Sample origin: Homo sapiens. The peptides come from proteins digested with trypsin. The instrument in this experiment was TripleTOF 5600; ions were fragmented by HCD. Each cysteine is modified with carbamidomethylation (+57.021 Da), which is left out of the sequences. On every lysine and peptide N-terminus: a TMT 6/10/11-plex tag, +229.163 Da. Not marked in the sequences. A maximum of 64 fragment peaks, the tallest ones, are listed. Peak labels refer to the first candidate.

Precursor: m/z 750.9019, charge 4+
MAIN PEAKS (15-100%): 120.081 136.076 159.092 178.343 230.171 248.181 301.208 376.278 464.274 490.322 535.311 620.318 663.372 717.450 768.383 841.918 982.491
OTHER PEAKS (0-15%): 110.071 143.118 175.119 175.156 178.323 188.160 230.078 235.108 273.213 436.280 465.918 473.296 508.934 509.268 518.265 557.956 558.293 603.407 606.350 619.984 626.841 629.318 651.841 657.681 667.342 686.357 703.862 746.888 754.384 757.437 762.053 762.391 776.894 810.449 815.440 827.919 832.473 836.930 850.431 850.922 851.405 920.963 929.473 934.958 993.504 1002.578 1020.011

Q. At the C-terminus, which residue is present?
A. K (lysine).

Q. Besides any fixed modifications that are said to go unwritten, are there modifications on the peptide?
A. No.

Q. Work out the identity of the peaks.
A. y1 376.278, y2 490.322, y3 603.407, y4 717.450, y5 832.473, y7 1002.578, b1 301.208, b2 464.274, b3 535.311, b4 606.350, b5 663.372, b6 810.449, b8 982.491, b12++ 776.894, b12+++ 518.265, b13++ 850.431, b14+++ 629.318, b18+++ 762.053, y2-NH3 473.296, b11-NH3++ 703.862, b12-NH3++ 768.383, b13-NH3++ 841.918, b14-NH3++ 934.958, b16-NH3++ 1020.011, a1 273.213, a2 436.280, internal DN 230.078, internal YA 235.108, imm(F) 120.081, imm(Y) 136.076, imm(W) 159.092, intact tag 230.171, b18+++ 13C 762.391

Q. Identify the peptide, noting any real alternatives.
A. {"AYAAGFGDRREEFWLGLDNLNK": "very high"}

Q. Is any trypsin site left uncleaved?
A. 2: after R9 and R10.